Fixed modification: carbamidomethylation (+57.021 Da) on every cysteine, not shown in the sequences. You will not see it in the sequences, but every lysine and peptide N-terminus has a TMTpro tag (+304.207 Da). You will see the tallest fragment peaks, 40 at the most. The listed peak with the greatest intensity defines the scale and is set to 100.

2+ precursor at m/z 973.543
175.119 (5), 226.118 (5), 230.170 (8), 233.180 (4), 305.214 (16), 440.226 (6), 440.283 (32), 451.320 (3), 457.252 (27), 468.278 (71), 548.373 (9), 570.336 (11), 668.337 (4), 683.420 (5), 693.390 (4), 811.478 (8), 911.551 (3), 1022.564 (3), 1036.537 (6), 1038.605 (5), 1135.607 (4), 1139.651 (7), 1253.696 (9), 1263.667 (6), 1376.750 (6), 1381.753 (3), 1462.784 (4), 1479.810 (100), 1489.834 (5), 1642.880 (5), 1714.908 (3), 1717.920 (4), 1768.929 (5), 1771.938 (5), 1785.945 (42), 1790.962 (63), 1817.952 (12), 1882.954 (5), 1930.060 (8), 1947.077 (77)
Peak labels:
175.119	y1
457.252	y4
570.336	y5
683.420	y6
811.478	y7
1038.605	y9
1139.651	y10
1253.696	y11
1381.753	y12
468.278	b1
693.390	b3
1036.537	b6
1135.607	b7
1263.667	b8
1376.750	b9
1489.834	b10
440.226	y4-17
440.283	a1
668.337	PQNTQV internal
305.214	intact tag
Peptide: YPQNTQVQILPQGR
ID confidence: near certain
Also possible: none
Monoisotopic mass: 1945.0706 Da; Share of listed intensity explained: 39%; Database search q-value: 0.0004; Protein: Macrophage-capping protein (CAPG, A0A9F2QVP3); Position in protein: 323-336; Order not fixed by the main ion series: P11-G13

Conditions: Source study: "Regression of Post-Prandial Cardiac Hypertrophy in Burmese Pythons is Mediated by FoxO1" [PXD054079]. Species sampled: Python bivittatus. Conditions of this sample: material: heart ventricle tissue; mixed: pooled feeding timepoints (TMT multiplex). Digestion of the proteins employed trypsin. The mass spectrometer was Q Exactive HF-X. The peak lists were processed by MaxQuant, which moves fragments of known charge to their 1+ m/z.